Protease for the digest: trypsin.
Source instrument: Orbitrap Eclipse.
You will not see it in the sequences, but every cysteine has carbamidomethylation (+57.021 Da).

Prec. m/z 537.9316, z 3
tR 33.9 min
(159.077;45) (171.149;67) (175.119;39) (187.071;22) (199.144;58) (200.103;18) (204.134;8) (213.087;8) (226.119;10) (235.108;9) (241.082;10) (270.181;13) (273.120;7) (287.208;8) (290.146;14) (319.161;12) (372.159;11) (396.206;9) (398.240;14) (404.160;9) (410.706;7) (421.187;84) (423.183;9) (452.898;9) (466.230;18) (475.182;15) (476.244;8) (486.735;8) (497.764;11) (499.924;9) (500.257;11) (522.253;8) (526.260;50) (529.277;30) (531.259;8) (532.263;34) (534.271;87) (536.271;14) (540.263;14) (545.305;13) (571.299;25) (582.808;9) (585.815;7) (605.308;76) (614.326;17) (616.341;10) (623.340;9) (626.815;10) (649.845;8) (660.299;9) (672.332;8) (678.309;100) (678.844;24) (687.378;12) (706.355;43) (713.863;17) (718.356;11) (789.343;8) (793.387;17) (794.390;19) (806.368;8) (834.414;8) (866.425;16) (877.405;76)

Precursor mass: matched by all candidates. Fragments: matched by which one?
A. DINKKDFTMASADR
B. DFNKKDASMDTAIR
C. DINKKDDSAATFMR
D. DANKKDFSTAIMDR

D
Matches (b and y ions) = 2 for A, 3 for B, 1 for C and 9 for D.

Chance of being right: 0.99
Ions assigned:
y(4)	534.271
y(3)	421.187
y(5)	605.308
a(2)	159.077
y(6)	706.355
y(1)	175.119
b(2)	187.071
y(7)	793.387
y(2)	290.146
y(3)-NH3	404.160
b(6)	672.332
a(3)	273.120